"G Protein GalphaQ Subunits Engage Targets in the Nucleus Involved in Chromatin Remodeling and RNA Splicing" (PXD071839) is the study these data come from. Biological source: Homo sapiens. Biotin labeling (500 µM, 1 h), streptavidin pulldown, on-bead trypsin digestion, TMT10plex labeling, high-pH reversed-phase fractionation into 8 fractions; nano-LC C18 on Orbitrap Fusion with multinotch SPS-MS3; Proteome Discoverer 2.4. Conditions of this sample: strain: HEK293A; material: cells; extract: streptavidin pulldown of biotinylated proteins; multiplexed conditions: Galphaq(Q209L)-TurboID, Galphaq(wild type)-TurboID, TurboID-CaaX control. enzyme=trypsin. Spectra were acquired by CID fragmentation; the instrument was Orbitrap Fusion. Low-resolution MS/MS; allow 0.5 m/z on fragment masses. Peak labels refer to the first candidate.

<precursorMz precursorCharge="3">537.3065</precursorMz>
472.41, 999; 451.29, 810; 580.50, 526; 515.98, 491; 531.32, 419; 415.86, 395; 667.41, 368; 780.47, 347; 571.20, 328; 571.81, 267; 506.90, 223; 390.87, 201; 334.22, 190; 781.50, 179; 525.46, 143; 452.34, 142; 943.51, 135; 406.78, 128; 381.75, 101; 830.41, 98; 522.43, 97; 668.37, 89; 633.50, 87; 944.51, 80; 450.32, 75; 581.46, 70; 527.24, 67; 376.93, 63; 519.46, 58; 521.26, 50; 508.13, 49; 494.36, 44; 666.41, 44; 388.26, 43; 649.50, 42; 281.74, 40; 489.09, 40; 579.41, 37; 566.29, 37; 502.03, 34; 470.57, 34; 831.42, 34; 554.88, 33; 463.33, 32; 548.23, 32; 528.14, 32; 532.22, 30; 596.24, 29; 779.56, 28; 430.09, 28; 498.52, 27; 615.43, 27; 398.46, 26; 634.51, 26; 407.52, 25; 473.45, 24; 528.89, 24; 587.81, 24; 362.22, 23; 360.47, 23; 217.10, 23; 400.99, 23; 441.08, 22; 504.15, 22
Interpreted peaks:
ion	m/z
y3++	334.22
b4-H2O++	381.75
b4++	390.87
y4-H2O++	406.78
y4++	415.86
y1+	451.29
y1+ isotope	452.34
b5++	472.41
b6-H2O++	506.90
b6++	515.98
parent-H2O+++	531.32
b7++ or y2+	580.50
b3-H2O+	615.43
b3+	633.50
b3+ isotope	634.51
y3+	667.41
y3+ isotope	668.37
b4+	780.47
b4+ isotope	781.50
y4+	830.41
y4+ isotope	831.42
b5+	943.51
b5+ isotope	944.51
Shortlist:
1. (tmtpro)-INTFYSEK(tmtpro) [confident]
Intensity explained: 74% | Bond coverage: 5 of 7 | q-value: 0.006 | Protein match: Solute carrier family 53 member 1 (XPR1, Q9UBH6) | Residues: 69-76 | Taxon: Homo sapiens | Stretches of unproven order: I1-T3